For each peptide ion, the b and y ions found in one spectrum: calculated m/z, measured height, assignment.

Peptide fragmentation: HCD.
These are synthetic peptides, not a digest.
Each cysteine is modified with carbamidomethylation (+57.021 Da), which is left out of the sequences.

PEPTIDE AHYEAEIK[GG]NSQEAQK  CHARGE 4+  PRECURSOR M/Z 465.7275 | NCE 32
147.113,0.57 <y1>
209.103,0.86 <b2>
251.108,0.06 <b4++>
275.171,0.23 <y2>
346.208,0.44 <y3>
372.167,0.52 <b3>
475.251,0.76 <y4>
501.209,0.80 <b4>
523.765,0.31 <y8++>
572.246,0.83 <b5>
580.307,0.20 <y9++>
690.342,0.29 <y6>
701.289,1.00 <b6>
804.385,0.37 <y7>
814.373,0.28 <b7>
1046.522,0.09 <y8>

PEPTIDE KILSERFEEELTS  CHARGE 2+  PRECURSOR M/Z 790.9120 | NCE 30
106.050,0.03 <y1>
207.098,0.39 <y2>
242.186,0.13 <b2>
320.182,0.04 <y3>
355.270,0.09 <b3>
449.224,0.01 <y4>
502.282,0.06 <b8++>
566.803,0.16 <b9++>
571.345,0.01 <b5>
631.325,1.00 <b10++>
687.867,0.75 <b11++>
727.446,0.05 <b6>
738.391,0.42 <b12++>
874.515,0.02 <b7>
1003.557,0.09 <b8>
1010.479,0.04 <y8>
1132.600,0.12 <b9>
1139.521,0.05 <y9>
1226.554,0.14 <y10>
1261.642,0.32 <b10>
1339.638,0.33 <y11>
1374.726,0.15 <b11>
1452.722,0.05 <y12>

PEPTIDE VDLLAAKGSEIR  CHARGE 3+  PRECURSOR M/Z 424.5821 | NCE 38
175.119,0.27 <y1>
215.103,0.19 <b2>
288.203,0.50 <y2>
328.187,0.05 <b3>
345.201,0.18 <y6++>
380.719,0.11 <y7++>
416.238,0.17 <y8++>
417.246,0.04 <y3>
472.780,0.09 <y9++>
504.278,0.10 <y4>
529.322,0.02 <y10++>
561.299,1.00 <y5>
586.835,0.02 <y11++>
689.394,0.40 <y6>
760.431,0.44 <y7>
831.468,0.56 <y8>
944.552,0.12 <y9>

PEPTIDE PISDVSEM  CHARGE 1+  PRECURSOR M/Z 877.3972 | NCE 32
150.058,0.02 <y1>
211.144,0.31 <b2>
279.101,0.03 <y2>
298.176,0.22 <b3>
366.133,0.05 <y3>
413.203,1.00 <b4>
465.201,0.02 <y4>
512.271,0.22 <b5>
599.304,0.08 <b6>
667.260,0.02 <y6>
728.346,0.04 <b7>

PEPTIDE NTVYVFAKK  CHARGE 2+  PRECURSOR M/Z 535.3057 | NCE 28
147.113,0.18 <y1>
216.098,0.43 <b2>
275.208,0.09 <y2>
315.166,0.13 <b3>
346.245,0.08 <y3>
427.760,0.09 <y7++>
478.284,0.10 <y8++>
493.313,0.16 <y4>
592.382,0.22 <y5>
755.445,1.00 <y6>
854.513,0.64 <y7>

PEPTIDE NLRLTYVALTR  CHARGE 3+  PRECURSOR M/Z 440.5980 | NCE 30
175.119,0.09 <y1>
228.134,0.08 <b2>
276.167,0.15 <y2>
299.687,0.02 <b5++>
389.251,0.30 <y3>
412.237,0.03 <y7++>
460.288,1.00 <y4>
497.319,0.03 <b4>
546.830,0.11 <y9++>
559.356,0.25 <y5>
598.367,0.24 <b5>
603.372,0.05 <y10++>
722.420,0.06 <y6>
761.430,0.43 <b6>
860.499,0.07 <b7>
931.536,0.02 <b8>